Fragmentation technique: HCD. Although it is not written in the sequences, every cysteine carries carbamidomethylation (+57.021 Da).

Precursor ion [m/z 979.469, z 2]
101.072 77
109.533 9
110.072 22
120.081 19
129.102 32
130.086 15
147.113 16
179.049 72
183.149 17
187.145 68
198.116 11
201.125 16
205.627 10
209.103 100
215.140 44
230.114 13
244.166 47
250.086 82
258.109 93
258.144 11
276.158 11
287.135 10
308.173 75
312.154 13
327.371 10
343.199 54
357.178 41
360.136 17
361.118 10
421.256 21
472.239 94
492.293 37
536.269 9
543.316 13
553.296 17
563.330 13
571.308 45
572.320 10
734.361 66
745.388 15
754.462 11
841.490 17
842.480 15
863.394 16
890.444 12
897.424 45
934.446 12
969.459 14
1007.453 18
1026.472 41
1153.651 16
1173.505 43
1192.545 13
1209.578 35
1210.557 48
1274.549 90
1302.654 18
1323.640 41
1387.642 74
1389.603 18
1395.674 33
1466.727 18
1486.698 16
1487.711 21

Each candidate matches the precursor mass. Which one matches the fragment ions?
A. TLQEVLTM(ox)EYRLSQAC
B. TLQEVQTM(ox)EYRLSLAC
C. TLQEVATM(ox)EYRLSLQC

Option A. How many b and y ions does each candidate match? 14 for A, 10 for B and 8 for C.

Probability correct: 99%
Ions assigned: {"179.05": "y(1)", "250.09": "y(2)", "734.36": "y(6)", "897.42": "y(7)", "1026.47": "y(8)", "1173.51": "y(9)", "1274.55": "y(10)", "1387.64": "y(11)", "1486.70": "y(12)", "215.14": "b(2)", "343.20": "b(3)", "472.24": "b(4)", "571.31": "b(5)", "890.44": "b(15)(2+)", "360.14": "y(3)-18", "361.12": "y(3)-17", "1210.56": "y(10)-64", "1323.64": "y(11)-64", "863.39": "y(14)-18(2+)", "553.30": "b(5)-18", "187.15": "a(2)", "543.32": "a(5)", "201.13": "internal LS", "230.11": "internal QE-28", "258.11": "internal QE", "287.14": "internal SQA", "357.18": "internal QEV", "101.07": "immonium Q", "1487.71": "y(12) iso1"}